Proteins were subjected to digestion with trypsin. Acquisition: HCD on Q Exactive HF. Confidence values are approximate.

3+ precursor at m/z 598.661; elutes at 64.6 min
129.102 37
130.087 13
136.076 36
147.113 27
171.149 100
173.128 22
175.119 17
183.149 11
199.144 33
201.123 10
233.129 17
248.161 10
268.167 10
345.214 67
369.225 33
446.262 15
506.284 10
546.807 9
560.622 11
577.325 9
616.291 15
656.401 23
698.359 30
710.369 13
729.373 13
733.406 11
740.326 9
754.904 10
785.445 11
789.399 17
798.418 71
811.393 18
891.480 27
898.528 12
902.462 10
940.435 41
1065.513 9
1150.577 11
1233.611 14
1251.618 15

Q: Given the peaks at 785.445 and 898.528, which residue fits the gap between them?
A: gap=113.083; residue=leucine or isoleucine (L/I); residue mass=113.084

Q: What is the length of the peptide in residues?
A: Residue count: 16.

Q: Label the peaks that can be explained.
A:
- y1, 147.113
- y2, 248.161
- y3, 345.214
- y4, 446.262
- y6, 656.401
- y7, 785.445
- y8, 898.528
- y9^2, 546.807
- y12^2, 698.359
- y13^2, 754.904
- y14^2, 798.418
- b2, 199.144
- y1-H2O, 129.102
- y1-NH3, 130.087
- b3-H2O, 268.167
- a2, 171.149
- internal SI-CO, 173.128
- internal SI, 201.123

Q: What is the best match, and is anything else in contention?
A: VVSISSEH(cam)LEPITPTK
P(correct): 85%
Close rivals: none in contention

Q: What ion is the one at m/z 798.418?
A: m/z 798.418 is identified as y14^2, representing the last 14 residues (SISSEHLEPITPTK), charge 2+.

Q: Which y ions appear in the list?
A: y1, y2, y3, y4, y6, y7, y8, y9, y12, y13 and y14.